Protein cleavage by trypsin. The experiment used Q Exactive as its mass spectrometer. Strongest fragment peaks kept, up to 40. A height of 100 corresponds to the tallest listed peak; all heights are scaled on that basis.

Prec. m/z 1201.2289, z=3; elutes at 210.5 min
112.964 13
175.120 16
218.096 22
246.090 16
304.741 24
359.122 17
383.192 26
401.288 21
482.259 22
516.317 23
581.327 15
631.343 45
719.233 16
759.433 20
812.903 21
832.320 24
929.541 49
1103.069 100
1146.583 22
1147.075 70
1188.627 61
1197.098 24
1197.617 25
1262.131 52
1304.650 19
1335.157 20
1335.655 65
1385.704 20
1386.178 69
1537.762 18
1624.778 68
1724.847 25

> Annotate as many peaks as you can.
1103.069 = y20^2; 1624.778 = y14; 1188.627 = y10; 929.541 = y8; 631.343 = y5; 383.192 = PGVE internal; 1197.098 = y22^2; 832.320 = b7; 516.317 = y4; 482.259 = PGVEV internal; 1146.583 = y21^2; 218.096 = a2; 401.288 = y3; 812.903 = y14^2; 1335.157 = y24^2; 1385.704 = y25^2; 759.433 = y6; 1537.762 = y13; 359.122 = DEN internal; 175.120 = y1; 246.090 = b2; 719.233 = b6; 581.327 = PGVEVV internal

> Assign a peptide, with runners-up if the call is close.
NMDDENLTFETSPGVEVVSSFDQMGIKDDLLR
Confidence: 0.99

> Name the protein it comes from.
RNA helicase (SHCRBa_008_B11_F_370, A0A059Q0W4, Saccharum hybrid), residues 16 to 47.

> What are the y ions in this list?
y1, y3, y4, y5, y6, y8, y10, y13, y14, y20, y21, y22, y24 and y25.